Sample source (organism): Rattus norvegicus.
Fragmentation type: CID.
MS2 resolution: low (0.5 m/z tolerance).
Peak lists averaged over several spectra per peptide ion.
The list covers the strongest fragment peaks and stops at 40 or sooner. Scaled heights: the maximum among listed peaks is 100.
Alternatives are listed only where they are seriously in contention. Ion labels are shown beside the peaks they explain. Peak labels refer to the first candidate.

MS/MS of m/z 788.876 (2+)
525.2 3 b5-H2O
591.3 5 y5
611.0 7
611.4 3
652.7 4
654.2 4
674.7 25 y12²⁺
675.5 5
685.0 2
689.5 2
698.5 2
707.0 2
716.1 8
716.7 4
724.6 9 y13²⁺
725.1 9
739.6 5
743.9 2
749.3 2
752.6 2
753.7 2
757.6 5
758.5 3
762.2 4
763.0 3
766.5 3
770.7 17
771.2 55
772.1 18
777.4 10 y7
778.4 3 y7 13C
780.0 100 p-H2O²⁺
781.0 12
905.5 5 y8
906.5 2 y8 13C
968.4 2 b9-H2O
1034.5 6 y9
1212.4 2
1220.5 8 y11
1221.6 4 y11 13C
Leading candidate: EVKGEEKGENENSK, 99%
Formula: C63H105N19O28
Calculated mass: 1575.7376 Da
Intensity explained: 50%
Bonds covered: 7 of 13
Protein: Secretogranin-1 (Chgb, O35314)
Species: Rattus norvegicus